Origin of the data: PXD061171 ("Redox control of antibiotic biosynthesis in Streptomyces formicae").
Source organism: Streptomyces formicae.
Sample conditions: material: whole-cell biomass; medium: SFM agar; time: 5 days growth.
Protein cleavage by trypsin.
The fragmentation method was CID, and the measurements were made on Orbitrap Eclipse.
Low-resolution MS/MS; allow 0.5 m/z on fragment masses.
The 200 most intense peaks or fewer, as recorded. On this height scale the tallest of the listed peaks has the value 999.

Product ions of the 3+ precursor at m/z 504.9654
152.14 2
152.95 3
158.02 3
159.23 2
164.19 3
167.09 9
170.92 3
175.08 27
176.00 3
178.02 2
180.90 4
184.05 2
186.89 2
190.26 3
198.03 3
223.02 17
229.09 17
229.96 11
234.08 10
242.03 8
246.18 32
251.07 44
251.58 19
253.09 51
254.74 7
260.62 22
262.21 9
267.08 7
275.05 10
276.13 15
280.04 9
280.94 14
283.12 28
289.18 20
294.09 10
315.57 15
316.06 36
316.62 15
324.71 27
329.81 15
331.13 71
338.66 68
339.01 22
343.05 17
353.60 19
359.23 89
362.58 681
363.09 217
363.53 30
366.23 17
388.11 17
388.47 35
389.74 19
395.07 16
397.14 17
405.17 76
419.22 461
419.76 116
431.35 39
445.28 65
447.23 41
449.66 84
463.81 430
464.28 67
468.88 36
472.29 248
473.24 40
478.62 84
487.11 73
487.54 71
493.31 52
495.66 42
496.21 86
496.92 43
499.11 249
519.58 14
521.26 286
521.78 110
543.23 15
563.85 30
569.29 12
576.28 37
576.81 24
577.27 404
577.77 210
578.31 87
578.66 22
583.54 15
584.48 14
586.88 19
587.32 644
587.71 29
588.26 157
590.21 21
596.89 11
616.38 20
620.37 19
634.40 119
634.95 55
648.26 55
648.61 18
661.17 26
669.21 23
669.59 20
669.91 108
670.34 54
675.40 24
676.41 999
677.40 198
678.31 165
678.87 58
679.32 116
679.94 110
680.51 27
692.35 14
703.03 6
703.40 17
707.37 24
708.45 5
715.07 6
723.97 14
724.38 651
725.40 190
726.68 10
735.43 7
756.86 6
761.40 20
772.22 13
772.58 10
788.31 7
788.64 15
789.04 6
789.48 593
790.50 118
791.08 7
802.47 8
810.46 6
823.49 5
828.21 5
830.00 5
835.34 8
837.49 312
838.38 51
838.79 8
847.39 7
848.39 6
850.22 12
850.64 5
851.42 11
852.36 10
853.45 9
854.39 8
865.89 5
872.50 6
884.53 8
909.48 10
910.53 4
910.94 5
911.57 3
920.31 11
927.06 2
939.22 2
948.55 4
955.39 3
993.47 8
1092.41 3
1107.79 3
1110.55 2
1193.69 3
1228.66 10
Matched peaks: 175.08 y1, 246.18 y2, 359.23 y3, 472.29 y4, 587.32 y5, 724.38 y6, 362.58 y6^2+, 837.49 y7, 419.22 y7^2+, 468.88 y8^2+, 577.27 b3, 676.41 b4, 789.48 b5, 463.81 b6^2+, 521.26 b7^2+, 577.77 b8^2+, 634.40 b9^2+, 669.91 b10^2+, 707.37 y6-NH3, 499.11 prec-H2O^3+, 473.24 y4 M+1, 677.40 b4 M+1, 708.45 y6-NH3 M+1, 725.40 y6 M+1, 790.50 b5 M+1, 838.38 y7 M+1
Best candidate: [TMTpro]-TNGVIHDLIAR (99%)
Formula: C60[13C]7H114N18[15N]2O19 | Calculated monoisotopic mass: 1511.8745 Da | Precursor mass error: -0.1 ppm | Bond coverage: 8 of 10 | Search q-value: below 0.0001 | Taxon: Streptomyces formicae | Precursor neutral mass: 1511.874 Da